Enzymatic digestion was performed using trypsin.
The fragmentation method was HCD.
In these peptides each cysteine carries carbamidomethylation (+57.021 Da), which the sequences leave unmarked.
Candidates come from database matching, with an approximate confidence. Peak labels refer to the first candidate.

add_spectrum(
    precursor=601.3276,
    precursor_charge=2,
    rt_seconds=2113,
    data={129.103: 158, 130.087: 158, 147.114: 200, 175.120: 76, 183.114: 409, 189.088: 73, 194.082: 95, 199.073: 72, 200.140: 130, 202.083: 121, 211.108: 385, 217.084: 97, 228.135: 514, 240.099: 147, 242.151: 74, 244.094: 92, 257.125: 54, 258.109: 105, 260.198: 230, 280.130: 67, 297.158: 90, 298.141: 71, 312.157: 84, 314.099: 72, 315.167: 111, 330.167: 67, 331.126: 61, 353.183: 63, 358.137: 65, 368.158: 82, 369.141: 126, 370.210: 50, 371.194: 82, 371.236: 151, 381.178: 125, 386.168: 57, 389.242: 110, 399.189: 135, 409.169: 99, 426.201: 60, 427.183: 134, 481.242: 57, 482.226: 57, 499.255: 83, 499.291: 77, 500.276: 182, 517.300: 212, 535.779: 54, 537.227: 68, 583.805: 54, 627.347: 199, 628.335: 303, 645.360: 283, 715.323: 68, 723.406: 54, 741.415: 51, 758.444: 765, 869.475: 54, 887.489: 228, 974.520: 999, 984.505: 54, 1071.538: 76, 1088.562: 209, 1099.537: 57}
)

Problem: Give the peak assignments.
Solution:
y1-H2O	129.103
y1-NH3	130.087
y1	147.114
int. SE-CO	189.088
int. SE-H2O	199.073
a2	200.140
int. NS	202.083
b2-NH3	211.108
int. SE	217.084
b2	228.135
int. LQ	242.151
int. QQ	257.125
int. QQ(deam)	258.109
y2	260.198
b3-H2O	297.158
b3-NH3	298.141
int. SEL-H2O	312.157
b3	315.167
int. SEL	330.167
int. NSE	331.126
int. ELQ-H2O	353.183
int. LQQ	370.210
int. ELQ	371.194
int. QQQ(deam)	386.168
y3	389.242
b4-H2O	426.201
b4-NH3	427.183
int. ELQQ	499.255
y4-H2O	499.291
y4-NH3	500.276
y4	517.300
y9-H2O++	535.779
y5-NH3	628.335
y5	645.360
y6-NH3	741.415
y6	758.444
y7-H2O	869.475
y7	887.489
y8	974.520
y9-NH3	1071.538
y9	1088.562

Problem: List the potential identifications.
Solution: LNSELQQQ(deam)LK [high]

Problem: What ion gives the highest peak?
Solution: The signal at m/z 974.520 corresponds to y8, namely the last 8 residues (SELQQQLK), charge 1+.

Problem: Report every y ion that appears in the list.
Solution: y1, y2, y3, y4, y5, y6, y7, y8 and y9.